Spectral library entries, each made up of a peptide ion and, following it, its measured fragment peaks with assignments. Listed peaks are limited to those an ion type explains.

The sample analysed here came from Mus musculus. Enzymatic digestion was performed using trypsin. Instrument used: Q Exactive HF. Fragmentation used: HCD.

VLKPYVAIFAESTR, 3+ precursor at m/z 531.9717
m/z 120.081: 1.00 = immonium F,
m/z 710.345: 0.62 = y6,
m/z 563.277: 0.50 = y5,
m/z 492.240: 0.35 = y4,
m/z 175.119: 0.29 = y1,
m/z 363.198: 0.28 = y3,
m/z 771.475: 0.26 = b7,
m/z 431.227: 0.18 = internal-PYVA,
m/z 136.076: 0.18 = immonium Y,
m/z 360.192: 0.16 = internal-PYV,
m/z 185.165: 0.15 = a2,
m/z 261.123: 0.15 = internal-PY,
m/z 191.118: 0.13 = internal-FA-28,
m/z 157.133: 0.12 = internal-AI-28,
m/z 233.128: 0.11 = internal-PY-28,
m/z 700.436: 0.09 = b6,
m/z 219.113: 0.08 = internal-FA,
m/z 823.427: 0.07 = y7,
m/z 474.233: 0.07 = y4-18,
m/z 158.091: 0.07 = y1-17,
m/z 213.159: 0.07 = b2,
m/z 884.555: 0.06 = b8,
m/z 544.312: 0.05 = internal-PYVAI,
m/z 276.167: 0.05 = y2,
m/z 259.140: 0.05 = y2-17,
m/z 185.129: 0.05 = internal-AI
Estimated confidence: near certain

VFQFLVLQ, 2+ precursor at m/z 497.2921
m/z 147.076: 1.00 = y1,
m/z 130.050: 0.96 = y1-17,
m/z 120.081: 0.57 = immonium F,
m/z 260.161: 0.34 = y2,
m/z 276.133: 0.32 = internal-FQ,
m/z 261.160: 0.24 = internal-FL,
m/z 219.149: 0.21 = a2,
m/z 375.201: 0.18 = b3,
m/z 360.228: 0.17 = internal-FLV,
m/z 247.144: 0.14 = b2,
m/z 389.217: 0.14 = internal-QFL,
m/z 213.160: 0.12 = internal-LV,
m/z 185.165: 0.11 = internal-LV-28,
m/z 423.202: 0.11 = internal-FQF,
m/z 243.134: 0.10 = y2-17,
m/z 233.164: 0.09 = internal-FL-28,
m/z 248.139: 0.08 = internal-FQ-28,
m/z 488.287: 0.08 = p-18^2,
m/z 635.356: 0.07 = b5,
m/z 129.066: 0.05 = y1-18,
m/z 242.150: 0.05 = y2-18
Estimated confidence: near certain